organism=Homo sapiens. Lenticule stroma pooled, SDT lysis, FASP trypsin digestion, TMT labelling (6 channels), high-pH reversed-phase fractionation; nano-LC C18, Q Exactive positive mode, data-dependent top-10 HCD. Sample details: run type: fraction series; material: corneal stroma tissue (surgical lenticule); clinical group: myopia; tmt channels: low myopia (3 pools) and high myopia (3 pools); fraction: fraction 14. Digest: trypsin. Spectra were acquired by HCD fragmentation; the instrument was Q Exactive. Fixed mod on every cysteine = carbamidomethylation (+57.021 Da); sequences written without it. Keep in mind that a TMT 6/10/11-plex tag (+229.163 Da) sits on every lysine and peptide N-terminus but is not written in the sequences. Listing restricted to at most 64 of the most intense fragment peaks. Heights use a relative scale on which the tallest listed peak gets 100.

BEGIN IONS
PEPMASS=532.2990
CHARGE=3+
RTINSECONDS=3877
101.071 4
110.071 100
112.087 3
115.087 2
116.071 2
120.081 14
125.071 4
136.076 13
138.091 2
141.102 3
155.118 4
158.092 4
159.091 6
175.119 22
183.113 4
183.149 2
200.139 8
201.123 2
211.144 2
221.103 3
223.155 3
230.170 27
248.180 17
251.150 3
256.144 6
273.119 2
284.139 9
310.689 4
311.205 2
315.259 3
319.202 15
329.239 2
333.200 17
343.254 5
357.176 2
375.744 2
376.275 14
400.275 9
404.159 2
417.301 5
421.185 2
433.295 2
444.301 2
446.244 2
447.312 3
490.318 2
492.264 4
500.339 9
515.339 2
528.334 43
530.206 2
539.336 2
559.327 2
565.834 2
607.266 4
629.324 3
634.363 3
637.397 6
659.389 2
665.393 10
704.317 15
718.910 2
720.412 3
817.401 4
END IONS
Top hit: LGQHLLPWMDR 90%
Modifications: only the fixed ones; Molecular formula: C70[13C]4H116N19[15N]O17S; Monoisotopic mass: 1593.8653 Da; Share of listed intensity explained: 67%; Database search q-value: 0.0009; From protein: Transcobalamin-2 (TCN2, P20062); Position in protein: 34-44; Protein's organism: Homo sapiens
Annotated peaks: 175.119 y_1, 421.185 y_3, 607.266 y_4, 704.317 y_5, 817.401 y_6, 343.254 b_1, 400.275 b_2, 528.334 b_3, 665.393 b_4, 333.200 b_4(2+), 158.092 y_1-NH3, 273.119 y_2-NH3, 404.159 y_3-NH3, 315.259 a_1, 500.339 a_3, 637.397 a_4, 183.149 internal LP-CO, 211.144 internal LP, 223.155 internal HL-CO, 251.150 internal HL, 256.144 internal PW-CO, 284.139 internal PW, 530.206 internal PWMD, 101.071 imm Q, 110.071 imm H, 112.087 imm R-NH3, 159.091 imm W, 230.170 intact tag